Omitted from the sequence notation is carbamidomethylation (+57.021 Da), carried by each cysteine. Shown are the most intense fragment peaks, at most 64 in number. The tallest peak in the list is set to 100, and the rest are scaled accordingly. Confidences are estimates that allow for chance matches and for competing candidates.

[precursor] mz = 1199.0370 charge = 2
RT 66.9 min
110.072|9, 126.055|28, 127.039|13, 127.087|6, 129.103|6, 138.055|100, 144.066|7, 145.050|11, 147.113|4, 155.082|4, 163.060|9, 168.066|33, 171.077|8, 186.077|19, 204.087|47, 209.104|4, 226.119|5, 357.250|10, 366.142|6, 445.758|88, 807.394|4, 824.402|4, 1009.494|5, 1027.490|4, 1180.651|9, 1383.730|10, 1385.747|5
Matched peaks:
- y1 +K, 147.11
- y3 +PL, 357.25
- b2 +HA, 209.10
- b7, 824.40
- y1-H2O, 129.10
- b7-NH3, 807.39
- HexNAc fragment, 138.06
- HexNAc fragment, 144.07
- HexNAc-2H2O, 168.07
- HexNAc-H2O, 186.08
- HexNAc, 204.09
- HexHexNAc, 366.14
- Y0, 1180.65
- Y1, 1383.73
- imm(H), 110.07
Candidate sequences:
* HAN[Glycan:HexNAc2Hex5]WTLTPLK: 90%
Modified residues: an N-glycan of composition HexNAc2Hex5 on N3
Monoisotopic mass: 2396.0629 Da
Protein match: Serum paraoxonase/arylesterase 1 (Pon1, P52430)
Position in protein: 251-260
Organism: Mus musculus

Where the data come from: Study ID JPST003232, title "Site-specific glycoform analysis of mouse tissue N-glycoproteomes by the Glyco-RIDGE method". The origin of the sample is Mus musculus. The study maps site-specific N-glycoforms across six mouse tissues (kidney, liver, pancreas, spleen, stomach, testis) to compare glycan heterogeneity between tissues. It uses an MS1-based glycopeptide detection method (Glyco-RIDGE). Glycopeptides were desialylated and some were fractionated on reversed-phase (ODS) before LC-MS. Recorded for this sample: material: liver. Peptides were produced with trypsin as the protease. The peptides were measured on LTQ Orbitrap Velos.